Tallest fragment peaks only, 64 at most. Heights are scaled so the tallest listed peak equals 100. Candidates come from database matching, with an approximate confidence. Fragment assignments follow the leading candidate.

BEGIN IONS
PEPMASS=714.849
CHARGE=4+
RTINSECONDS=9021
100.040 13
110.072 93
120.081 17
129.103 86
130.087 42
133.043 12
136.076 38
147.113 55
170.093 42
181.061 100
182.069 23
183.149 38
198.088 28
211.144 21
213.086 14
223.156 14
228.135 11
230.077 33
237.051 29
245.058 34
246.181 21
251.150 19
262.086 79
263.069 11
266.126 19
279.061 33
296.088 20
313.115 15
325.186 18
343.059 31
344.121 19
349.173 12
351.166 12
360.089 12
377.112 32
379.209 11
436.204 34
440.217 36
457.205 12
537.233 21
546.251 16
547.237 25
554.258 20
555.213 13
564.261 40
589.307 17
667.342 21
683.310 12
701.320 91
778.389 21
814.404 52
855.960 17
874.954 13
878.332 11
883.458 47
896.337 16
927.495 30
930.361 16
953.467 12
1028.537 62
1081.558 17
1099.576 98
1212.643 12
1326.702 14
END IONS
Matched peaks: 147.113 -> y1, 349.173 -> y3, 436.204 -> y4, 564.261 -> y5, 701.320 -> y6, 351.166 -> y6²⁺, 814.404 -> y7, 927.495 -> y8, 1028.537 -> y9, 1099.576 -> y10, 1326.702 -> y12, 778.389 -> y14²⁺, 883.458 -> y16²⁺, 589.307 -> y16³⁺, 129.103 -> y1-H2O, 130.087 -> y1-NH3, 546.251 -> y5-H2O, 547.237 -> y5-NH3, 683.310 -> y6-H2O, 1081.558 -> y10-H2O, 874.954 -> y16-NH3²⁺, 537.233 -> b8-H2O²⁺, 183.149 -> PL-CO internal, 211.144 -> PL internal, 213.086 -> DP internal, 223.156 -> LH-CO internal, 228.135 -> LN internal, 230.077 -> ND internal, 251.150 -> LH internal, 266.126 -> HQ internal, 325.186 -> PLN internal, 344.121 -> NDN internal, 379.209 -> LHQ internal, 440.217 -> DPLN internal, 457.205 -> LNDN internal, 554.258 -> PLNDN internal, 667.342 -> PLNDNI internal, 110.072 -> imm H
Hits:
1. (+43.01)-EWLMKNMDPLNDNIATLLHQSSDK	very high
PTMs: carbamylation on the N-terminus; Intensity explained: 64%; Backbone bonds with an ion: 12 of 23; Species: Homo sapiens

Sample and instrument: Sample from Homo sapiens. Experimental condition: strain: HUVEC (primary human umbilical vein endothelial cells); material: endothelial cells; extract: cytoplasmic protein fraction; treatment: untreated control; method: Q Exactive, data-dependent acquisition, label-free. Peptide fragmentation: HCD.